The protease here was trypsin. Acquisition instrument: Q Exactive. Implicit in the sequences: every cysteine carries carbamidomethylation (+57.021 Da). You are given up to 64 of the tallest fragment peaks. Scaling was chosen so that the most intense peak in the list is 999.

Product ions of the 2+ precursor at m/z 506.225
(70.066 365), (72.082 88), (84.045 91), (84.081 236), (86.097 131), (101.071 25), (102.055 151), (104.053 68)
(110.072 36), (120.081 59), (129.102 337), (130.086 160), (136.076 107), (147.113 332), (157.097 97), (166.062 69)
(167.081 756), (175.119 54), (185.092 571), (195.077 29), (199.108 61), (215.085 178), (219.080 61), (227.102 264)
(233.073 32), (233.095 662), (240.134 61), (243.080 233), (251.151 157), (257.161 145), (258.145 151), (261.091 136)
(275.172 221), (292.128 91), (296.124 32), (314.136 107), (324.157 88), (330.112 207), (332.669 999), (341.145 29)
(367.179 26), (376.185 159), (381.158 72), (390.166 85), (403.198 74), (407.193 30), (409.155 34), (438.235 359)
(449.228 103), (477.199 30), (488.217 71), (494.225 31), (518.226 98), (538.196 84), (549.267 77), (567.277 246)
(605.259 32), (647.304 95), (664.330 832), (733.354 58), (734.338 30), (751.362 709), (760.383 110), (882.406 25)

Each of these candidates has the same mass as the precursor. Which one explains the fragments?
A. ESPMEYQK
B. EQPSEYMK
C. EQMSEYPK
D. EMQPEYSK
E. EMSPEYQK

E fits best.

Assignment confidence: almost certain
Peak labels: {"y1": 147.113, "y2": 275.172, "y3": 438.235, "y4": 567.277, "y5": 664.330, "y5^2+": 332.669, "y6": 751.362, "y6^2+": 376.185, "y7": 882.406, "b2": 261.091, "y1-H2O": 129.102, "y1-NH3": 130.086, "y2-H2O": 257.161, "y2-NH3": 258.145, "y4-H2O": 549.267, "y5-NH3": 647.304, "y5-NH3^2+": 324.157, "y6-H2O": 733.354, "y6-NH3": 734.338, "y6-H2O^2+": 367.179, "b2-H2O": 243.080, "b3-H2O": 330.112, "a1": 102.055, "a2": 233.095, "internal SP-CO": 157.097, "internal SP-H2O": 167.081, "internal SP": 185.092, "internal PE-CO": 199.108, "internal MS": 219.080, "internal PE": 227.102, "internal YQ": 292.128, "internal SPE-H2O": 296.124, "internal SPE": 314.136, "internal PEY": 390.166, "internal SPEY": 477.199, "internal PEYQ": 518.226, "imm(P)": 70.066, "imm(E-H2O)": 84.045, "imm(K-NH3)": 84.081, "imm(Q)": 101.071, "imm(M)": 104.053, "imm(Y)": 136.076}